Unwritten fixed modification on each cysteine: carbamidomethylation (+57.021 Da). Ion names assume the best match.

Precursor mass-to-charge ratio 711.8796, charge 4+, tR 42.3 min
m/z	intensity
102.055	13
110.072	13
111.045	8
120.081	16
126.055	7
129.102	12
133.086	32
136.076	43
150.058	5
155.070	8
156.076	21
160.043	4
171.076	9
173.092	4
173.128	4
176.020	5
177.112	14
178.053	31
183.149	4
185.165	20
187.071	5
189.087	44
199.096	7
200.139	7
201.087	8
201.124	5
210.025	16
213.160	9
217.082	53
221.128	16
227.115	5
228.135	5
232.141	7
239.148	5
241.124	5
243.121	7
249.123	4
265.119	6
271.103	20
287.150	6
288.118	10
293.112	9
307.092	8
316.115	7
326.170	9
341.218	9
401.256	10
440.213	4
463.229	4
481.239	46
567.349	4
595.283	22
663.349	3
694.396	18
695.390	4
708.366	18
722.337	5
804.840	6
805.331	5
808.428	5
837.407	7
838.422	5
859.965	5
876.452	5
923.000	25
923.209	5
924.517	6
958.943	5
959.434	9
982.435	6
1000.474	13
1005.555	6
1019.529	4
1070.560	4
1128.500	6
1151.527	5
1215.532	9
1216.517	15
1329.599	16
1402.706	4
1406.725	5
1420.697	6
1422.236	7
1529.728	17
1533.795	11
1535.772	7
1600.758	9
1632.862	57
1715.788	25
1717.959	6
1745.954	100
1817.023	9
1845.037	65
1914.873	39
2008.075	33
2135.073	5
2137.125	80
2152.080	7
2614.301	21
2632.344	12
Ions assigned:
y(1) 156.08
y(2) 271.10
y(4) 481.24
y(4)++ 241.12
y(5) 595.28
y(6) 708.37
y(7) 837.41
y(8) 1000.47
y(22) 2632.34
b(2) 213.16
b(3) 341.22
b(14) 1632.86
b(15) 1745.95
b(17) 2008.08
b(18) 2137.13
y(4)-H2O 463.23
y(22)-H2O 2614.30
b(14)-NH3++ 808.43
a(2) 185.17
a(15) 1717.96
EG internal 187.07
LN-CO internal 200.14
LN internal 228.14
YE-CO internal 265.12
YE internal 293.11
PLD internal 326.17
NPLD internal 440.21
imm. E 102.06
imm. H 110.07
imm. Y 136.08
Candidate sequences: {"VLQIEKEGAIHREELVYELNPLDH": 0.90}
Molecular formula: C127H202N34O40 | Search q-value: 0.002 | Order not fixed by the main ion series: V1-L2, I4-E14, P21-L22

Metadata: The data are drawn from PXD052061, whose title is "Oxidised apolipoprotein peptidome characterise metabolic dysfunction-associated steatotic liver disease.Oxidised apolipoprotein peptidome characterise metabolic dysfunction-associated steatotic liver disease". Sampled organism(s): Homo sapiens. Sample details: material: serum. The spectra come from peptides that were not subjected to protease digestion. Which instrument? Q Exactive.